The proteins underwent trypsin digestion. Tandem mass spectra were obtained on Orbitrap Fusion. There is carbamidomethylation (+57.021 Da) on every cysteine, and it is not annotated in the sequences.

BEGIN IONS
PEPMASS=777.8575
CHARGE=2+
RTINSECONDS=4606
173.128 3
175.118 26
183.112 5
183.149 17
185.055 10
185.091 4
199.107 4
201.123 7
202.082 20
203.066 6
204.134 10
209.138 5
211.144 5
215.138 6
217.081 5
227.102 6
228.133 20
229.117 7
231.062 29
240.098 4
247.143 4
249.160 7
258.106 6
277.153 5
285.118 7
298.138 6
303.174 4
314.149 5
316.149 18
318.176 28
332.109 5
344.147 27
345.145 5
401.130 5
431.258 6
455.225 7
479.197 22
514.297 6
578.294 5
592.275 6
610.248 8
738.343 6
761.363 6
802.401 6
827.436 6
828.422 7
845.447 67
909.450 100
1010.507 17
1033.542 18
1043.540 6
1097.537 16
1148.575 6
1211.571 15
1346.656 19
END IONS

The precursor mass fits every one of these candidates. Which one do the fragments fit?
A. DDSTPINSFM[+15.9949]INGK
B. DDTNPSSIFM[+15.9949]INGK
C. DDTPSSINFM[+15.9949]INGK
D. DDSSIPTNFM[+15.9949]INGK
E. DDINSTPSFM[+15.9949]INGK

Option E.

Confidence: firm
Ions assigned: 185.091 int PS, 199.107 int TP, 201.123 int DI-CO, 202.082 int NS, 203.066 a(2), 204.134 y(2), 228.133 int IN, 229.117 int DI, 231.062 b(2), 316.149 a(3), 318.176 y(3), 344.147 b(3), 431.258 y(4), 455.225 y(8) 2+, 479.197 int PSFM[+15.9949], 514.297 y(5)-CH4SO, 578.294 y(5), 592.275 int PSFM[+15.9949]I, 845.447 y(8)-CH4SO, 909.450 y(8), 1010.507 y(9), 1097.537 y(10), 1211.571 y(11)